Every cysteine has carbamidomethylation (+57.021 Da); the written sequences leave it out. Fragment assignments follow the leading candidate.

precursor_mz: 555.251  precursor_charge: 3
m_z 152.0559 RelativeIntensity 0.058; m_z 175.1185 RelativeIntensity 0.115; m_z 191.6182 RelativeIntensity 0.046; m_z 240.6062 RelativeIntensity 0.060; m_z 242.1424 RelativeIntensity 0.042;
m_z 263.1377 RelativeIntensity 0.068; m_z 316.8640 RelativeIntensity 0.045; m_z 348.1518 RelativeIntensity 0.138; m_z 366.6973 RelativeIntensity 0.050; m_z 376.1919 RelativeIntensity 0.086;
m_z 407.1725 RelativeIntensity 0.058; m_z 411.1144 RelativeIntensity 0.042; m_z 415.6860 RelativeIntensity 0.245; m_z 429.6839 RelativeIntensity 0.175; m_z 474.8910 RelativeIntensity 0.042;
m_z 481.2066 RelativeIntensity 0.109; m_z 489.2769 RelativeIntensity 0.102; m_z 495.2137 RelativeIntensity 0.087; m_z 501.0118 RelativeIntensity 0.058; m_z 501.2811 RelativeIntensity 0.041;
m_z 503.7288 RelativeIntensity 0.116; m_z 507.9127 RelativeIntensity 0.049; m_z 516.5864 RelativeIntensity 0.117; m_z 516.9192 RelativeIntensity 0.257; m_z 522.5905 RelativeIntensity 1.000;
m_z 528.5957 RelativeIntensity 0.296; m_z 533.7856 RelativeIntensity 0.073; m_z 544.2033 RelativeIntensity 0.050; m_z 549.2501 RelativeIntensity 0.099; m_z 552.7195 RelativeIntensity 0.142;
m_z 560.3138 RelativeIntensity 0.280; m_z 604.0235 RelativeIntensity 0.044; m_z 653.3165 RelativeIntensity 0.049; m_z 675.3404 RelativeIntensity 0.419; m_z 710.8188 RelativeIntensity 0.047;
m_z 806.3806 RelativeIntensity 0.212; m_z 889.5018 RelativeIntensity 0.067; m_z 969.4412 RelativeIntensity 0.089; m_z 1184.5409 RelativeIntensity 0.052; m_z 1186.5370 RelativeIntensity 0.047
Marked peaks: 175.1185 y1+ +R; 376.1919 y3+ +NS; 489.2769 y4+ +L; 560.3138 y5+ +A; 675.3404 y6+ +D; 806.3806 y7+ +M; 969.4412 y8+ +Y; 1184.5409 y10+ +TN; 240.6062 b3++ +RRS(ph); 348.1518 b5++ +TN; 429.6839 b6++ +Y; 552.7195 b8++ +MD; 191.6182 b3-H3PO4++; 242.1424 b4-H3PO4++; 503.7288 b8-H3PO4++; 544.2033 b8-NH3++; 522.5905 parent-H3PO4+++; 549.2501 parent-H2O+++
Ranking:
  RRS(ph)TNYMDALNSR, probability 90%
  RRST(ph)NYMDALNSR, probability 5%
Same sequence; the site is what is uncertain.
Modifications: phosphorylation on S3
Bond coverage: 8 of 12
Stretches of unproven order: R1-S3, T4-N5, N11-S12

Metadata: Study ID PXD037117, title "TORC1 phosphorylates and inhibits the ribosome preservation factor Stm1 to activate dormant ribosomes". The study covers Saccharomyces cerevisiae and Homo sapiens. Sample details: extract: phosphopeptides (Fe(III)-IMAC enrichment). Analysis was carried out on Orbitrap Fusion Lumos.